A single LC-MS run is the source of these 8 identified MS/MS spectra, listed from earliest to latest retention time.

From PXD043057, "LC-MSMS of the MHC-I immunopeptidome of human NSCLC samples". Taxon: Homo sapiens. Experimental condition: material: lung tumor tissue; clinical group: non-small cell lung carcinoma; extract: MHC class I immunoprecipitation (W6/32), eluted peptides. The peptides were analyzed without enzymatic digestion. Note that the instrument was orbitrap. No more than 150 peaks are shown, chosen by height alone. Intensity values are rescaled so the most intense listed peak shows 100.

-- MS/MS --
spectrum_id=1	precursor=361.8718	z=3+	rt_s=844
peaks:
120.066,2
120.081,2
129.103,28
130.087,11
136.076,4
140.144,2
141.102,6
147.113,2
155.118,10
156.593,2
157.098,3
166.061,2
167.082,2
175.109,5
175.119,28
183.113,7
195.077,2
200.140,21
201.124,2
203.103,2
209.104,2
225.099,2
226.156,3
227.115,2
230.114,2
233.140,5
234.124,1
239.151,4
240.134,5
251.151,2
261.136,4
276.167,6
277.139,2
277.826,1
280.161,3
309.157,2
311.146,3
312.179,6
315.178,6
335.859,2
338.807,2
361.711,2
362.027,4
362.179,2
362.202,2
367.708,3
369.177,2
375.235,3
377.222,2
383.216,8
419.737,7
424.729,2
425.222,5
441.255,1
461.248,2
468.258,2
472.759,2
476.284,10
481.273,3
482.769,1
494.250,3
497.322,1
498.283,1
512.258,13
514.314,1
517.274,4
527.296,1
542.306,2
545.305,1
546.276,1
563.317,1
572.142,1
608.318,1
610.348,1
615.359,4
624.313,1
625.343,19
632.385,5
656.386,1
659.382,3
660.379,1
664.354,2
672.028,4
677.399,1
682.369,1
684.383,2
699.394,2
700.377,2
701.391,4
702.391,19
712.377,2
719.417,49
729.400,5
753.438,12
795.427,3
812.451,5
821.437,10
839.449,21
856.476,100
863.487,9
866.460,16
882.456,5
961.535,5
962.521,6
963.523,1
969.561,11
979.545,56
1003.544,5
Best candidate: NIHSRTVTR
Match confidence: 0.99
Lower-ranked matches: none close
Matched peaks: 175.119 y(1), 183.113 internal TV-H2O, 200.140 a(2), 201.124 internal TV, 225.099 internal HS, 251.151 internal IH, 276.167 y(2), 375.235 y(3), 419.737 y(7)-H2O^2+, 476.284 y(4), 542.306 precursor^2+, 615.359 y(5)-NH3, 632.385 y(5), 702.391 y(6)-NH3, 719.417 y(6), 839.449 y(7)-NH3, 856.476 y(7), 969.561 y(8)
Looks chimeric with: TTQKLEAHR, charge 3, m/z 361.87; its peaks: 203.103 b(2), 312.179 y(2), 383.216 y(3), 512.258 y(4), 625.343 y(5), 753.438 y(6)

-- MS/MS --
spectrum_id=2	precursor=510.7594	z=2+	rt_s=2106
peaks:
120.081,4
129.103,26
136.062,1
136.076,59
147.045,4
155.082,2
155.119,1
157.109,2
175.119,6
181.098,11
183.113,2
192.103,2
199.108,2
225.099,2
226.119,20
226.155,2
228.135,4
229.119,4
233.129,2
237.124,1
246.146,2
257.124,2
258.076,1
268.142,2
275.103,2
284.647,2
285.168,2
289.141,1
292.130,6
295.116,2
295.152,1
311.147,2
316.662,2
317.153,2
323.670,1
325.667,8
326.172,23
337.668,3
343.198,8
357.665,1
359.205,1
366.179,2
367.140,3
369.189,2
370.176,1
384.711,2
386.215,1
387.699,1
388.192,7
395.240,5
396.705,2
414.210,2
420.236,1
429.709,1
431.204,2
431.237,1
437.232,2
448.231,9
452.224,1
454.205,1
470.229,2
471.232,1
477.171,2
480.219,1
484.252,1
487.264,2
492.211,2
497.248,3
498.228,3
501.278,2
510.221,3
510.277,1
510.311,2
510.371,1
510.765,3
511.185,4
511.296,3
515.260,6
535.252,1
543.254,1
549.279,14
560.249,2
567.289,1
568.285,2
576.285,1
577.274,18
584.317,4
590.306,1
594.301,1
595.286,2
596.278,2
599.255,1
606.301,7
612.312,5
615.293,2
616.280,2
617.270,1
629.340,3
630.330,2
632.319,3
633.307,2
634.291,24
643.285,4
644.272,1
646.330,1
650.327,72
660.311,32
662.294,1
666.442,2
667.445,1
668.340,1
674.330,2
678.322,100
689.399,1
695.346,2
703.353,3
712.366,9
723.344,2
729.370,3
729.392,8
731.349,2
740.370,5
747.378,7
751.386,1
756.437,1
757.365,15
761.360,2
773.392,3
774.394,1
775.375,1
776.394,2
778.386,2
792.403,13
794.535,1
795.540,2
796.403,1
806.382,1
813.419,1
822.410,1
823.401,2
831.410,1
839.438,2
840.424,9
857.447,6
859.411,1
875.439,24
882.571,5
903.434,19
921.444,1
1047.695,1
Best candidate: YQRETPQV
Match confidence: 0.99
Lower-ranked matches: none close
Matched peaks: 136.076 imm Y, 181.098 internal TP-H2O, 199.108 internal TP, 226.119 internal PQ, 228.135 y(2)-H2O, 229.119 y(2)-NH3, 246.146 y(2), 275.103 b(2)-NH3, 285.168 internal QR, 289.141 b(4)^2+, 292.130 b(2), 326.172 y(3)-NH3, 343.198 y(3), 388.192 b(6)^2+, 414.210 internal QRE, 420.236 a(3), 431.204 b(3)-NH3, 448.231 b(3), 452.224 b(7)^2+, 484.252 internal RETP, 515.260 internal QRET, 549.279 a(4), 560.249 b(4)-NH3, 577.274 b(4), 650.327 a(5), 660.311 b(5)-H2O, 678.322 b(5), 712.366 y(6)-NH3, 729.392 y(6), 747.378 a(6), 757.365 b(6)-H2O, 775.375 b(6), 839.438 y(7)-H2O, 840.424 y(7)-NH3, 857.447 y(7), 875.439 a(7), 903.434 b(7)

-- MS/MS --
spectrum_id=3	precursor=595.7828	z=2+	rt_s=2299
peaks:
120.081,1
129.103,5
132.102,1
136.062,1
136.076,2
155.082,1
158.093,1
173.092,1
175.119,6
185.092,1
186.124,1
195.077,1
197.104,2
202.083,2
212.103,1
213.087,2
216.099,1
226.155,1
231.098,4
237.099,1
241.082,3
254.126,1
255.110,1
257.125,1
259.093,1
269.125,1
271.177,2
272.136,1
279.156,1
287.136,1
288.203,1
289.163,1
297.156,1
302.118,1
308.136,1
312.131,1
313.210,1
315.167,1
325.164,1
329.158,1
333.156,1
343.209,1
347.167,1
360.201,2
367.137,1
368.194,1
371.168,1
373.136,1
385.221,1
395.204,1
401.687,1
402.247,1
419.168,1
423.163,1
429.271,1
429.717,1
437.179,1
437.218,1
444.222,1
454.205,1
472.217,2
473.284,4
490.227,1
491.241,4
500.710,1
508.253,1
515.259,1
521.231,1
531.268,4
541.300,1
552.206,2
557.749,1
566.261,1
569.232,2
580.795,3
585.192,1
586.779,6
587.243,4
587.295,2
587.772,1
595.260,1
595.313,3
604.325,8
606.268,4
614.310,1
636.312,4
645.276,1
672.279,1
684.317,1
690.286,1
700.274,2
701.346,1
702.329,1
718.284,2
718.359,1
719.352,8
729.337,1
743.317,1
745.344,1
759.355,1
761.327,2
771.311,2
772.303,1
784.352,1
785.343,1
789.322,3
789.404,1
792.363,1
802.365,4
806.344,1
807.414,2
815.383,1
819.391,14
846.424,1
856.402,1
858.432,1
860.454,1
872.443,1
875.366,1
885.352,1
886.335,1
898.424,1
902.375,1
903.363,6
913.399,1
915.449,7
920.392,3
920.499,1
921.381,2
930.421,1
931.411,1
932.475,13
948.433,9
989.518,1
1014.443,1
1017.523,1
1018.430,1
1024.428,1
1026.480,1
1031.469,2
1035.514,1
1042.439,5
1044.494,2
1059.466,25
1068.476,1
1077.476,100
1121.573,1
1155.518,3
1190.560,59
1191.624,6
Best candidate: EEGRDMANRI
Match confidence: 0.99
Lower-ranked matches: none close
Matched peaks: 132.102 y(1), 231.098 a(2), 241.082 b(2)-H2O, 259.093 b(2), 271.177 y(2)-NH3, 288.203 y(2), 329.158 internal GRD, 385.221 y(3)-NH3, 402.247 y(3), 429.717 y(7)-NH3^2+, 444.222 a(4), 454.205 b(4)-H2O, 472.217 b(4), 473.284 y(4), 521.231 b(9)-H2O^2+, 531.268 y(9)^2+, 569.232 b(5)-H2O, 586.779 precursor-H2O^2+, 587.243 b(5), 587.295 y(5)-NH3, 604.325 y(5), 690.286 a(6), 700.274 b(6)-H2O, 701.346 y(6)-H2O, 702.329 y(6)-NH3, 718.284 b(6), 719.352 y(6), 761.327 a(7), 771.311 b(7)-H2O, 789.322 b(7), 858.432 y(7)-NH3, 875.366 a(8), 885.352 b(8)-H2O, 886.335 b(8)-NH3, 903.363 b(8), 915.449 y(8)-NH3, 932.475 y(8), 1031.469 a(9), 1042.439 b(9)-NH3, 1044.494 y(9)-NH3, 1059.466 b(9), 1190.560 precursor

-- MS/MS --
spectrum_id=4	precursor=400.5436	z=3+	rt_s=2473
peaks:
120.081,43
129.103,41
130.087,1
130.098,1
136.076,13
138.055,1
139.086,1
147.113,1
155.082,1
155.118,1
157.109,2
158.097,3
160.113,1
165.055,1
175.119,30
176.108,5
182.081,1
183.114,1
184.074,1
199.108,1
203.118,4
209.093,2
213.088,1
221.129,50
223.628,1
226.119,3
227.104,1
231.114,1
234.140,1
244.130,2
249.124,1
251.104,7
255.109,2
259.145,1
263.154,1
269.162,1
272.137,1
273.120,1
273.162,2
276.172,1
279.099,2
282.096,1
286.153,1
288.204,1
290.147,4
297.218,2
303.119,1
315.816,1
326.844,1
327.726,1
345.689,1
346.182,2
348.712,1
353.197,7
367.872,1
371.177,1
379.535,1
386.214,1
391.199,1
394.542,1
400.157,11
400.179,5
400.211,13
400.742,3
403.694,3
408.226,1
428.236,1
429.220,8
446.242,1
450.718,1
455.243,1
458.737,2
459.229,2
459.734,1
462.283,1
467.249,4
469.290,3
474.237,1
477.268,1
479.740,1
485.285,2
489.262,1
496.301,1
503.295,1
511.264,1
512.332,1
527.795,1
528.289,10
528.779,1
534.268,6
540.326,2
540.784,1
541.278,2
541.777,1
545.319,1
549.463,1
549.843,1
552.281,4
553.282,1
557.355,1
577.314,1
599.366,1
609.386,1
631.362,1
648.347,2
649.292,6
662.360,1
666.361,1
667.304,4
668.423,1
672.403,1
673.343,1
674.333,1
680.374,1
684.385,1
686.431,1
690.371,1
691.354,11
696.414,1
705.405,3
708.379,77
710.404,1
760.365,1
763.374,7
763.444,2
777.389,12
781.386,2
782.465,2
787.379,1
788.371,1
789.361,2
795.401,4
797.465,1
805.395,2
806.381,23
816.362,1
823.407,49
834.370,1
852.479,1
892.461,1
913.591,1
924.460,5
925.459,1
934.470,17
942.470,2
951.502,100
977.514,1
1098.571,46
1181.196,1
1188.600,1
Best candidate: TFKDYVRDR
Match confidence: 0.99
Lower-ranked matches: none close
Matched peaks: 120.081 imm F, 136.076 imm Y, 157.109 y(1)-H2O, 175.119 y(1), 221.129 a(2), 223.628 y(3)^2+, 231.114 b(2)-H2O, 244.130 internal KD, 249.124 b(2), 251.104 internal DY-CO, 272.137 y(2)-H2O, 273.120 y(2)-NH3, 273.162 y(4)^2+, 276.172 internal FK, 279.099 internal DY, 290.147 y(2), 345.689 y(5)-H2O^2+, 346.182 y(5)-NH3^2+, 391.199 internal FKD, 394.542 precursor-H2O^3+, 403.694 y(6)-NH3^2+, 428.236 y(3)-H2O, 429.220 y(3)-NH3, 467.249 y(7)-H2O^2+, 474.237 b(4)-H2O, 528.289 y(4)-NH3, 534.268 internal DYVR, 540.784 y(8)-H2O^2+, 541.278 y(8)-NH3^2+, 541.777 y(8)-NH3^2+ isotope, 545.319 y(4), 690.371 y(5)-H2O, 691.354 y(5)-NH3, 708.379 y(5), 805.395 y(6)-H2O, 806.381 y(6)-NH3, 823.407 y(6), 892.461 b(7)-H2O, 934.470 y(7)-NH3, 951.502 y(7), 1098.571 y(8)

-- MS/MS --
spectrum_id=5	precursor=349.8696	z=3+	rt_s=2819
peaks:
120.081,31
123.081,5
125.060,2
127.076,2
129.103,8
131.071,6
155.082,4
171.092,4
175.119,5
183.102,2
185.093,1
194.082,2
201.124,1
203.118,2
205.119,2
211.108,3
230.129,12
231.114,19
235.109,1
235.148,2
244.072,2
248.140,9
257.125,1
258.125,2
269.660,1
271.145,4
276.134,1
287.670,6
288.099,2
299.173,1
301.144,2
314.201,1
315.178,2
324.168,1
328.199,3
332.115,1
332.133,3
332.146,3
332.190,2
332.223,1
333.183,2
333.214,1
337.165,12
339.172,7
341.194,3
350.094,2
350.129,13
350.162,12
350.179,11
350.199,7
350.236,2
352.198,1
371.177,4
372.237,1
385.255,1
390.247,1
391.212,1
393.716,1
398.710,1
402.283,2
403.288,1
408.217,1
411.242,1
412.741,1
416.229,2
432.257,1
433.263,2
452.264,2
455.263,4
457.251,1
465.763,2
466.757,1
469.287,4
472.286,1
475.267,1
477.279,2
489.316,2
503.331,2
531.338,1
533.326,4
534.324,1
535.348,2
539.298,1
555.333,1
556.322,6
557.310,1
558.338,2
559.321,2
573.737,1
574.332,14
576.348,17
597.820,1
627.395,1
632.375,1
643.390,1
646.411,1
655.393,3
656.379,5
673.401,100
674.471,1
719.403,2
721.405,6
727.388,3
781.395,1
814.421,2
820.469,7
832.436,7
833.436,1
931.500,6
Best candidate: VQFPSRKSV
Match confidence: 0.99
Lower-ranked matches: none close
Matched peaks: 120.081 imm F, 185.093 internal PS, 205.119 y(2), 211.108 b(2)-NH3, 248.140 internal QF-CO, 276.134 internal QF, 328.199 y(6)-H2O^2+, 333.214 y(3), 341.194 internal PSR, 372.237 internal SRK, 457.251 b(8)-NH3^2+, 465.763 b(8)^2+, 469.287 internal PSRK, 472.286 y(4)-NH3, 489.316 y(4), 556.322 internal PSRKS, 558.338 y(5)-H2O, 559.321 y(5)-NH3, 576.348 y(5), 655.393 y(6)-H2O, 656.379 y(6)-NH3, 673.401 y(6), 820.469 y(7), 931.500 y(8)-NH3

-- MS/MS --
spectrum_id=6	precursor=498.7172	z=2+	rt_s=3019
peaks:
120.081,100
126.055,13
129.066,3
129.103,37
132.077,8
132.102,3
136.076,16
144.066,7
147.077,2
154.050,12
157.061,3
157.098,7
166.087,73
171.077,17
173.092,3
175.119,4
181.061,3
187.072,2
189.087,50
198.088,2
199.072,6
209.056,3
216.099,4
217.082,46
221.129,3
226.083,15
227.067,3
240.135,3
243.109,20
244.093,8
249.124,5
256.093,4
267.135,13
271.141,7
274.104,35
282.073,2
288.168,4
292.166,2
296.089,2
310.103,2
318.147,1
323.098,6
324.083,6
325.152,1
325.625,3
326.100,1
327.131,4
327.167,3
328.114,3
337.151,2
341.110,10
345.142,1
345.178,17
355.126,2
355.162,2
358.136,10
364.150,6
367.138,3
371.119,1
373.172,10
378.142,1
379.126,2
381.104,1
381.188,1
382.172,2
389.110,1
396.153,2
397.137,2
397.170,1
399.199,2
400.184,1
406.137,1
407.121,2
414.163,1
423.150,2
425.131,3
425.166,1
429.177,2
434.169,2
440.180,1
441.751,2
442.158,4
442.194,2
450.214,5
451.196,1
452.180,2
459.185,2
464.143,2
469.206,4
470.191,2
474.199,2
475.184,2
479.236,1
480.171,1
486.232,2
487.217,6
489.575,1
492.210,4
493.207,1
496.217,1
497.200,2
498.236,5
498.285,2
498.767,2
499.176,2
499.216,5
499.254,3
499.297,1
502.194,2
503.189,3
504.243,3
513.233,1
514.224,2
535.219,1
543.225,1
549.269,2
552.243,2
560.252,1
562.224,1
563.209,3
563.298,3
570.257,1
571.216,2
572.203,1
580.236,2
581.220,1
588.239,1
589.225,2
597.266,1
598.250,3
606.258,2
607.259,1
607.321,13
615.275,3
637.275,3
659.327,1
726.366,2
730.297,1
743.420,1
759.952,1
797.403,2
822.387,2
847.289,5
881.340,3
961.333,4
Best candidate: SEGVNQDTF
Match confidence: 0.99
Lower-ranked matches: none close
Matched peaks: 120.081 imm F, 129.103 internal GV-CO, 157.098 internal GV, 166.087 y(1), 187.072 internal EG, 189.087 a(2), 199.072 b(2)-H2O, 216.099 internal QD-CO, 217.082 b(2), 243.109 internal NQ, 244.093 internal QD, 249.124 y(2)-H2O, 256.093 b(3)-H2O, 267.135 y(2), 271.141 internal GVN, 274.104 b(3), 327.131 internal QDT-H2O, 345.142 internal QDT, 345.178 a(4), 355.162 b(4)-H2O, 358.136 internal NQD, 364.150 y(3)-H2O, 373.172 b(4), 399.199 internal GVNQ, 400.184 internal EGVN, 459.185 internal NQDT, 469.206 b(5)-H2O, 470.191 b(5)-NH3, 487.217 b(5), 492.210 y(4)-H2O, 597.266 b(6)-H2O, 598.250 b(6)-NH3, 606.258 y(5)-H2O, 607.259 y(5)-H2O isotope, 615.275 b(6), 730.297 b(7)

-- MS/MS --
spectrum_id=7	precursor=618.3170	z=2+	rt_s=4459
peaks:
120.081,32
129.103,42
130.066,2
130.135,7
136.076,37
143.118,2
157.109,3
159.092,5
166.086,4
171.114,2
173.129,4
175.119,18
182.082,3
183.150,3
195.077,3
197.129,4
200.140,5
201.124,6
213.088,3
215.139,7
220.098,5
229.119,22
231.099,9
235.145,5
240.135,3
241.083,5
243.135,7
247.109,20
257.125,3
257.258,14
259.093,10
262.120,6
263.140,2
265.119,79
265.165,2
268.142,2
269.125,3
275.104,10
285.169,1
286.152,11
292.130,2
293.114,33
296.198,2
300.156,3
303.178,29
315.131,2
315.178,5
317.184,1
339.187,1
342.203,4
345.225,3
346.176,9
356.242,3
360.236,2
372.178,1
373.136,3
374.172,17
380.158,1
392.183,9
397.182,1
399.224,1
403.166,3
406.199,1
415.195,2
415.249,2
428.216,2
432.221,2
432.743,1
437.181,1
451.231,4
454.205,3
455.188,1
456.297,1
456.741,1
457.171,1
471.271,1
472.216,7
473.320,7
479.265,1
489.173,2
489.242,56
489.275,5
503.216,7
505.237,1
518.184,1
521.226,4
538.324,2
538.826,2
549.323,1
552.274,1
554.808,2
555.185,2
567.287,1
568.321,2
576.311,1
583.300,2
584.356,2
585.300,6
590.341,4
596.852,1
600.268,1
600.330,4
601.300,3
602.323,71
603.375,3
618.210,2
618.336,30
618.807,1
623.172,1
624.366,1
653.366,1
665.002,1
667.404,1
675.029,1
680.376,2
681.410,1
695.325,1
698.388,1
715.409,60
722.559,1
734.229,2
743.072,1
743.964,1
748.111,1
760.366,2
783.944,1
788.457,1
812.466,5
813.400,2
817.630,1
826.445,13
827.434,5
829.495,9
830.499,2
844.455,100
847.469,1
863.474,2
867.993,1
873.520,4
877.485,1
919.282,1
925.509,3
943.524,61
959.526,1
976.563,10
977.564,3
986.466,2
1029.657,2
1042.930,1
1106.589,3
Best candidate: EYVEILGEQR
Match confidence: 0.99
Lower-ranked matches: none close
Matched peaks: 136.076 imm Y, 143.118 internal LG-CO, 157.109 y(1)-H2O, 171.114 internal LG, 175.119 y(1), 201.124 internal VE-CO, 215.139 internal EI-CO, 229.119 internal VE, 235.145 internal YV-CO, 243.135 internal EI, 263.140 internal YV, 265.119 a(2), 275.104 b(2)-H2O, 285.169 y(2)-H2O, 286.152 y(2)-NH3, 293.114 b(2), 300.156 internal LGE, 303.178 y(2), 315.131 internal GEQ, 342.203 internal VEI, 374.172 b(3)-H2O, 392.183 b(3), 415.195 y(3)-NH3, 428.216 internal LGEQ, 432.221 y(3), 472.216 y(4)-NH3, 489.242 y(4), 503.216 b(4)-H2O, 521.226 b(4), 585.300 y(5)-NH3, 602.323 y(5), 698.388 y(6)-NH3, 715.409 y(6), 826.445 y(7)-H2O, 827.434 y(7)-NH3, 844.455 y(7), 925.509 y(8)-H2O, 943.524 y(8), 1106.589 y(9)

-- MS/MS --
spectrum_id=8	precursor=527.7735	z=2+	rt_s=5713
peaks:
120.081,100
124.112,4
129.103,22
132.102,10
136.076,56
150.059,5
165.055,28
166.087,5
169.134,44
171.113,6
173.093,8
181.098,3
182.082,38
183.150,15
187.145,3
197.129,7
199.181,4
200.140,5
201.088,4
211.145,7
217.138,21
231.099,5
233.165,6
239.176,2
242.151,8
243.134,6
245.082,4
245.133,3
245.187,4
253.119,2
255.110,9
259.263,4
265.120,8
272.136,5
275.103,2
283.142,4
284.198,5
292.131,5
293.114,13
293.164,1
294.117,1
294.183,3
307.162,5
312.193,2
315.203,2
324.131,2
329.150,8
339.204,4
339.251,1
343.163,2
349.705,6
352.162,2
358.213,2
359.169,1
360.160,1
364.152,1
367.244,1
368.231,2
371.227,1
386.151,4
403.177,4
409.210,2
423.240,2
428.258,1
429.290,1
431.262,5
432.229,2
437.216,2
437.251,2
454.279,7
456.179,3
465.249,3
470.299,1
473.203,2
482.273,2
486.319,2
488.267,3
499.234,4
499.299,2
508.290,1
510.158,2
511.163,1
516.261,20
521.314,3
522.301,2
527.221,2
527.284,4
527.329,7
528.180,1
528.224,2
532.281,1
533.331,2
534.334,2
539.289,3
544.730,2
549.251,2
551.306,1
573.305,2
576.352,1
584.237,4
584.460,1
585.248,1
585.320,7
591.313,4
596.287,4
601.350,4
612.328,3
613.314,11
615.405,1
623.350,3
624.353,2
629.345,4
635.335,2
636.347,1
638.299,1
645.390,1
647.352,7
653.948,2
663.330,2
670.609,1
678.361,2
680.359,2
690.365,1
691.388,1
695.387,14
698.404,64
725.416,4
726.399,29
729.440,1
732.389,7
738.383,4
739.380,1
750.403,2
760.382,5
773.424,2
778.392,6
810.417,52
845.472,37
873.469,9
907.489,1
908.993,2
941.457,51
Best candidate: LMDRPIFY
Match confidence: 0.99
Lower-ranked matches: none close
Matched peaks: 120.081 imm F, 136.076 imm Y, 182.082 y(1), 183.150 internal PI-CO, 211.145 internal PI, 217.138 a(2), 245.133 b(2), 272.136 internal DR, 307.162 b(5)^2+, 329.150 y(2), 358.213 internal PIF, 360.160 b(3), 367.244 internal RPI, 403.177 internal MDR, 482.273 internal DRPI, 488.267 a(4), 499.234 b(4)-NH3, 516.261 b(4), 539.289 y(4), 585.320 a(5), 596.287 b(5)-NH3, 613.314 b(5), 678.361 y(5)-NH3, 695.387 y(5), 698.404 a(6), 726.399 b(6), 810.417 y(6), 845.472 a(7), 873.469 b(7), 941.457 y(7)